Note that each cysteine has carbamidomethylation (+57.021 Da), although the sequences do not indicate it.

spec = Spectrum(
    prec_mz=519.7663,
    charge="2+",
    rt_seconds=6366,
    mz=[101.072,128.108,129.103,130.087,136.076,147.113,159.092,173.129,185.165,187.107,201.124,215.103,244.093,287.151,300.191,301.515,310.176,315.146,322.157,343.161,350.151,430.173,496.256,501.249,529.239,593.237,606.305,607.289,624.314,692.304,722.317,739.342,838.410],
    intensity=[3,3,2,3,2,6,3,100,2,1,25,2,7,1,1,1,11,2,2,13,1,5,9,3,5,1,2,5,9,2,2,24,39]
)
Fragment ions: 147.113 y1 +K, 310.176 y2 +Y, 496.256 y3 +W, 624.314 y4 +Q, 739.342 y5 +D, 838.410 y6 +V, 201.124 b2 +SL, 300.191 b3 +V, 129.103 y1-18, 130.087 y1-17, 606.305 y4-18, 607.289 y4-17, 722.317 y5-17, 173.129 a2, 187.107 internal VD-28, 215.103 internal VD, 244.093 internal DQ, 287.151 internal QW-28, 315.146 internal QW, 322.157 internal WY-28, 343.161 internal VDQ, 350.151 internal WY, 430.173 internal DQW, 529.239 internal VDQW, 593.237 internal DQWY, 101.072 imm(Q), 136.076 imm(Y), 159.092 imm(W)
Candidate sequences: {"SLVDQWYK": 0.99}
Modifications: none
Source protein: Cystathionine beta-synthase (CBS, A0A8V0Y6C9)
Protein positions: 346-353
Species: Gallus gallus
Residues the ladder does not order: S1-L2

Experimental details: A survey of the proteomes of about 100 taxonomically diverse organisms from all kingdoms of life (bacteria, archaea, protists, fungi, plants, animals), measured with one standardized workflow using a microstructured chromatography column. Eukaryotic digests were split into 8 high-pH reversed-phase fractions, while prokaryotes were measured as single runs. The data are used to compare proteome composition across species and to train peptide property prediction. Recorded for this sample: organism: Gallus gallus; fraction: high-pH fraction 7. The enzyme used for digestion was trypsin. Fragmentation by HCD; spectra measured on Q Exactive.